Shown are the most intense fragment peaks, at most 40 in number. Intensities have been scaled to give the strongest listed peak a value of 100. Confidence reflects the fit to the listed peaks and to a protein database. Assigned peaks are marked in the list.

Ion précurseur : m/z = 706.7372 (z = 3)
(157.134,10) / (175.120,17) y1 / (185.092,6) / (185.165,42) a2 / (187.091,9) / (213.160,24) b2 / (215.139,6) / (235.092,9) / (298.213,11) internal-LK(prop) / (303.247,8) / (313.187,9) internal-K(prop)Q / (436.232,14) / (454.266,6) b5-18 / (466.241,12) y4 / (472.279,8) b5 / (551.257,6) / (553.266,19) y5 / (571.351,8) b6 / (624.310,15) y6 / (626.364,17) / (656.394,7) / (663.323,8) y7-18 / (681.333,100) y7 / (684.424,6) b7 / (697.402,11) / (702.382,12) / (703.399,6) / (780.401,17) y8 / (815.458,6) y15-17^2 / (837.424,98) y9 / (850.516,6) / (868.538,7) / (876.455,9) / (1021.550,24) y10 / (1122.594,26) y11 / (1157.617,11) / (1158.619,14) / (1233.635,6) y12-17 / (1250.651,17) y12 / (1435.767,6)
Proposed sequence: LVTTGVLK(prop)QTK(prop)GVGASGSFR
Conf.: 90%
Formula: C94H160N26O29 | Theoretical neutral mass: 2117.1845 Da | Explained intensity: 73% | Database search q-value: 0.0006 | Protein's organism: Homo sapiens | Observed mass: 2117.190 Da

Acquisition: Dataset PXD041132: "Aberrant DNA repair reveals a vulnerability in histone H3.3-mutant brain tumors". Organism(s): Homo sapiens. Sample conditions: strain: U2OS; material: cells (histone gel bands from total extract). Digestion enzyme: trypsin. Data were collected with HCD fragmentation on Q Exactive HF.